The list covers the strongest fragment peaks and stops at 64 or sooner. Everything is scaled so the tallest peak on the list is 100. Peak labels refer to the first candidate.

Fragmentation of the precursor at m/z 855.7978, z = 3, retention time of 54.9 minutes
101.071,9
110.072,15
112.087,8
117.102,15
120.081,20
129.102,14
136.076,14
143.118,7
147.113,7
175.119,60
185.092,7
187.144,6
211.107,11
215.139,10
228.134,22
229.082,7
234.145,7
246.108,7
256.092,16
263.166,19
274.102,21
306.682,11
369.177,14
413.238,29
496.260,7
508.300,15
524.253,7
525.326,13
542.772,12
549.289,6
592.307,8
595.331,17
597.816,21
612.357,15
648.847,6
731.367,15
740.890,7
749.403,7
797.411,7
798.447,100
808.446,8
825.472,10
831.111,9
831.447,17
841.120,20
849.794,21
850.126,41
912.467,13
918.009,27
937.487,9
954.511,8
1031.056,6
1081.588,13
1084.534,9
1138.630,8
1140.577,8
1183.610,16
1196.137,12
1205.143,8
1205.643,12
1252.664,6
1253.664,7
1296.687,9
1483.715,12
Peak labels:
- y1, 175.119
- y4, 525.326
- y4 2+, 263.166
- y5, 612.357
- y5 2+, 306.682
- y7, 825.472
- y7 2+, 413.238
- y8, 954.511
- y17 2+, 918.009
- y22 3+, 798.447
- b2, 274.102
- b6, 731.367
- b10, 1084.534
- b10 2+, 542.772
- b11, 1183.610
- b11 2+, 592.307
- b12, 1296.687
- b12 2+, 648.847
- b22 2+, 1196.137
- y4-NH3, 508.300
- y5-NH3, 595.331
- y7-NH3, 808.446
- y8-NH3, 937.487
- y11-NH3, 1252.664
- y19-NH3 2+, 1031.056
- y20-NH3 2+, 1081.588
- b2-H2O, 256.092
- b3-H2O, 369.177
- b14-H2O 2+, 740.890
- a2, 246.108
- p-H2O 3+, 849.794
- p-NH3 3+, 850.126
- internal SP, 185.092
- internal TL-CO, 187.144
- internal TL, 215.139
- imm Q, 101.071
- imm R-NH3, 112.087
- y11-NH3 M+1, 1253.664
Candidate: (cam)-DTLTSRPAQGVITTLENVSPPRR
Estimated probability: 20%
Alternatives: D(cam)TLTSRPAQGVITTLENVSPPRR 20%
Precursor neutral mass: 2564.372 Da

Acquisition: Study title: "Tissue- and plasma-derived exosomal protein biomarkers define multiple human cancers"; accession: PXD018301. The study's record names Homo sapiens and Mus musculus. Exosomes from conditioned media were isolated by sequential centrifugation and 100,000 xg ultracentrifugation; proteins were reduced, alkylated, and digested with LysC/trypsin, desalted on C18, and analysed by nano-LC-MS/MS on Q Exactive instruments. Sample details: strain: 4T1 (breast cancer cell line); material: exosomes from cell culture supernatant; extract: sequential ultracentrifugation, tryptic digest. Peptides were produced with trypsin as the protease. Spectra were acquired by HCD fragmentation.